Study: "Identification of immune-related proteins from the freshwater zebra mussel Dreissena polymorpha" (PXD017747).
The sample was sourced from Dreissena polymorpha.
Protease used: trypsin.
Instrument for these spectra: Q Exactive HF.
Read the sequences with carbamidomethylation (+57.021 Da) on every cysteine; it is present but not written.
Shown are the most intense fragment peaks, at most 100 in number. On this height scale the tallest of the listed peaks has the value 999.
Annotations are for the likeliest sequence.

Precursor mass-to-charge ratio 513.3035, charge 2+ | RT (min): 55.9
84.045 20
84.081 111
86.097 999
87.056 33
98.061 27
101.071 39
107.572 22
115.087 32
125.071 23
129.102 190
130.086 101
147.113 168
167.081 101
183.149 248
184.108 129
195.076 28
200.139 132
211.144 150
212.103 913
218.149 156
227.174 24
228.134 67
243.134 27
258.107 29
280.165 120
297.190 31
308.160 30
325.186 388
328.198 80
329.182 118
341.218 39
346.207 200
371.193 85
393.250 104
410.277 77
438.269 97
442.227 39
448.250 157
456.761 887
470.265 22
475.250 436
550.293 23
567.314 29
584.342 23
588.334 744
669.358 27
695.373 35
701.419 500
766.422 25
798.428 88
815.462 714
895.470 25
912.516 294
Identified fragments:
147.113,y1
218.149,y2
346.207,y3
475.250,y4
588.334,y5
701.419,y6
815.462,y7
912.516,y8
456.761,y8^2
211.144,b2
325.186,b3
438.269,b4
129.102,y1-H2O
130.086,y1-NH3
200.139,y2-H2O
328.198,y3-H2O
329.182,y3-NH3
798.428,y7-NH3
448.250,y8-NH3^2
308.160,b3-NH3
183.149,a2
297.190,a3
410.277,a4
184.108,int(PN-CO)
212.103,int(PN)
227.174,int(IL)
228.134,int(NI)
243.134,int(LE)
258.107,int(EQ)
341.218,int(NIL)
371.193,int(LEQ)
442.227,int(LEQA)
567.314,int(PNILE)
695.373,int(PNILEQ)
84.045,E-H2O immonium
84.081,K-NH3 immonium
86.097,L/I immonium
87.056,N immonium
101.071,Q immonium
Shortlist: {"IPNILEQAK": "near certain, 99%"}
PTMs: none
Formula: C46H80N12O14
Mass error: +0.7 ppm
Share of listed intensity explained: 93%
Cleavages seen: 8 of 8
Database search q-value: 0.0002
Protein match: Uncharacterized protein (DPMN_145644, A0A9D4J1D9)
Residues: 226-234
Species: Dreissena polymorpha